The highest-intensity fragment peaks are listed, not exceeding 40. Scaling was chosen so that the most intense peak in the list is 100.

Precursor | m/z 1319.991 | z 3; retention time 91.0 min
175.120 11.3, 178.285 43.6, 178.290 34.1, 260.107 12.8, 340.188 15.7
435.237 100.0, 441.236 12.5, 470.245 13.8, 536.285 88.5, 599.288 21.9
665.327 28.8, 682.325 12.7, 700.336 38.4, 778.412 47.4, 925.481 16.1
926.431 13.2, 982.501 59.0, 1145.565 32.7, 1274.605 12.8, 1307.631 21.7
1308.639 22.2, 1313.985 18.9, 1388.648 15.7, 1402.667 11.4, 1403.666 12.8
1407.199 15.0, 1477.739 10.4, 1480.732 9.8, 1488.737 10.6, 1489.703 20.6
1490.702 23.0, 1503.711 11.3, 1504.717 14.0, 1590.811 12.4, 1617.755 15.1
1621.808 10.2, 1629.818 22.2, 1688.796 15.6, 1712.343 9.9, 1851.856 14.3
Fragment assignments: -
Best candidate: unknown
Observed mass: 3956.951 Da

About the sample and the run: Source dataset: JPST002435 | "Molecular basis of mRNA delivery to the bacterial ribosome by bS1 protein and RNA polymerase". organism=Escherichia coli. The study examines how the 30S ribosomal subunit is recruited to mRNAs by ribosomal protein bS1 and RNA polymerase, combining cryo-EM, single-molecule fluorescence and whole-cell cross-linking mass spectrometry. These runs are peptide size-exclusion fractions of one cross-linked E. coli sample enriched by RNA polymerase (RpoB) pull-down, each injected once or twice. Whole-cell cross-linking of E. coli, RpoB pull-down, digestion, peptide size-exclusion chromatography fractionation; LC-MS/MS on Orbitrap Fusion Lumos. Sample conditions: fraction: peptide SEC fraction 6. Peptides were generated by digestion with trypsin. Fragmentation: HCD; instrument: Orbitrap Fusion Lumos.